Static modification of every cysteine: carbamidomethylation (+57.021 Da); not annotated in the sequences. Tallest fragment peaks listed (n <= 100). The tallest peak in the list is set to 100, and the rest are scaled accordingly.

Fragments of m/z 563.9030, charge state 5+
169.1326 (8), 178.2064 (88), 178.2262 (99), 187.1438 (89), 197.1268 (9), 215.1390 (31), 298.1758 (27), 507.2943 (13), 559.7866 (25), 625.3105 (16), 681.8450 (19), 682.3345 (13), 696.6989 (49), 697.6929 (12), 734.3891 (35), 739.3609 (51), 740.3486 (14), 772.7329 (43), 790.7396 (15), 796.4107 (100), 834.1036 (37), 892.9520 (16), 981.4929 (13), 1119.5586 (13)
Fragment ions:
187.1438	a2
197.1268	b2-H2O
215.1390	b2
298.1758	b3-H2O
507.2943	b9-H2O++
559.7866	y9++
625.3105	y10++
681.8450	y11++
682.3345	y6
696.6989	y17+++
734.3891	y18+++
739.3609	y7
772.7329	y19+++
796.4107	y20+++
834.1036	y21+++
892.9520	y15++
981.4929	y8
Match: LTTLADLFRPPIDLMHK(gg)GSFETAK - 98%
Monoisotopic mass: 2814.4738 Da
Mass error: +1.7 ppm
Matched intensity: 70%
Bond coverage: 13 of 23
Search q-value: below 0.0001
Source protein: UBX domain-containing protein 7 (UBXN7, O94888)
Protein positions: 135-158
Protein's organism: Homo sapiens
Precursor neutral mass: 2814.479 Da

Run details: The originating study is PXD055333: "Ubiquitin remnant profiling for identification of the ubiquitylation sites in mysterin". In terms of species, the sample is from Homo sapiens. Sample conditions: strain: HEK293T; material: cells; genotype: mysterin RING finger mutant (H4014N) overexpression; extract: K-ε-GG ubiquitin remnant peptide enrichment. Digested with trypsin. The mass spectrometer used was Orbitrap Fusion Lumos, with HCD as the fragmentation method.